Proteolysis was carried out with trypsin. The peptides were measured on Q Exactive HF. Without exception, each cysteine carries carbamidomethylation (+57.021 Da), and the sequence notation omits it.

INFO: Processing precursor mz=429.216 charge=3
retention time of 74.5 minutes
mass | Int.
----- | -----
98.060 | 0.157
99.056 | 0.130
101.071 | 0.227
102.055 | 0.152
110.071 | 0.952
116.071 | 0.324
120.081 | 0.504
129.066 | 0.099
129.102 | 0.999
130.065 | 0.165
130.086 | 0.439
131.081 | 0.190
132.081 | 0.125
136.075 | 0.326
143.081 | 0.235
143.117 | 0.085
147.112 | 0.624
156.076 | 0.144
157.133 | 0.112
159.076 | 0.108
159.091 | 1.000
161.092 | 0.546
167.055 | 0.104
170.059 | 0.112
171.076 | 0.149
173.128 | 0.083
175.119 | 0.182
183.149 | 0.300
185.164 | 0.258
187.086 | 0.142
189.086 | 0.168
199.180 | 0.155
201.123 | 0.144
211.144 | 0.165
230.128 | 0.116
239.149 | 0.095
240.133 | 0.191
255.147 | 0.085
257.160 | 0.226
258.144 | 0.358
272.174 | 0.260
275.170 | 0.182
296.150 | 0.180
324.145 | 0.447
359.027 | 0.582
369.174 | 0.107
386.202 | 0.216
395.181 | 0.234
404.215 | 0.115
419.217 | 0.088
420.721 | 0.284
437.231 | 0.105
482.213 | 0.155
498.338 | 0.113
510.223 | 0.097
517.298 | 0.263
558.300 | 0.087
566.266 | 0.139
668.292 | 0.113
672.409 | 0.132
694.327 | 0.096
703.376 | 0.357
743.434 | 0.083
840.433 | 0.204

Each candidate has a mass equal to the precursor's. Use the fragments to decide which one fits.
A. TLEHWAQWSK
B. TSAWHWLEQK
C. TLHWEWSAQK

Option B, TSAWHWLEQK. Matched b and y ions by option: 1 for A, 8 for B and 2 for C.

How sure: firm
Fragment matches: 101.071 (imm. Q), 102.055 (imm. E), 110.071 (imm. H), 129.102 (y1-H2O), 130.086 (y1-NH3), 147.112 (y1), 159.091 (imm. W), 161.092 (a2), 171.076 (b2-H2O), 189.086 (b2), 257.160 (y2-H2O), 258.144 (y2-NH3), 275.170 (y2), 386.202 (y3-H2O), 395.181 (internal AWH), 404.215 (y3), 420.721 (y6++), 437.231 (internal HWL), 482.213 (internal SAWH), 510.223 (internal WHW), 517.298 (y4), 703.376 (y5), 840.433 (y6)